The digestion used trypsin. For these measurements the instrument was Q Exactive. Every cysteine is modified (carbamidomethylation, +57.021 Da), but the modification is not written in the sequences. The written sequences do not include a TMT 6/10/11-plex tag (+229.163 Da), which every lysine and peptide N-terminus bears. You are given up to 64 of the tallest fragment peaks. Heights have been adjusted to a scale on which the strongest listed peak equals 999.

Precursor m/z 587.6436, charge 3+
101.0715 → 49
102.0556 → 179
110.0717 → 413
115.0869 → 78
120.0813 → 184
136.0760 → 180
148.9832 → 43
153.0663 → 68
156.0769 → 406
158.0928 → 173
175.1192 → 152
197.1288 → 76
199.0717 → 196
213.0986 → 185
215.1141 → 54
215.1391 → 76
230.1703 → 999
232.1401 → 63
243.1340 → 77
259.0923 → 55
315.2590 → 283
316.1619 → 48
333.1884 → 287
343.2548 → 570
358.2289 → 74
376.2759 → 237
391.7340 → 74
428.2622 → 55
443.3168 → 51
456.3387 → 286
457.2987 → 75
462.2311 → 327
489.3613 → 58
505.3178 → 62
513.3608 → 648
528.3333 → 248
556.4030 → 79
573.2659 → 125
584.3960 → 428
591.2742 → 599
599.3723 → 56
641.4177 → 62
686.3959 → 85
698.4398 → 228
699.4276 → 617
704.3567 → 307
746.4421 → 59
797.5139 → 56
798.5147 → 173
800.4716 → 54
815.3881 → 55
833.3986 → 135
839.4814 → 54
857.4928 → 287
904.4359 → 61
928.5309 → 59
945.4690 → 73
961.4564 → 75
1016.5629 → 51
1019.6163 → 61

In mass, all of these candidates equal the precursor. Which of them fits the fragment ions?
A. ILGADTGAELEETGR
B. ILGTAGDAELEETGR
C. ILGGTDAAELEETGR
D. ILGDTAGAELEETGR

Final answer: A, ILGADTGAELEETGR.

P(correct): 0.99
Matched peaks: 102.0556 = imm(E) | 158.0928 = y1-NH3 | 175.1192 = y1 | 215.1141 = y2-NH3 | 215.1391 = EL-CO internal | 230.1703 = whole tag | 232.1401 = y2 | 243.1340 = EL internal | 259.0923 = EE internal | 315.2590 = a1 | 316.1619 = y3-NH3 | 333.1884 = y3 | 343.2548 = b1 | 456.3387 = b2 | 462.2311 = y4 | 513.3608 = b3 | 556.4030 = a4 | 573.2659 = y5-H2O | 584.3960 = b4 | 591.2742 = y5 | 699.4276 = b5 | 704.3567 = y6 | 800.4716 = b6 | 815.3881 = y7-H2O | 833.3986 = y7 | 839.4814 = b7-H2O | 857.4928 = b7 | 904.4359 = y8 | 928.5309 = b8 | 961.4564 = y9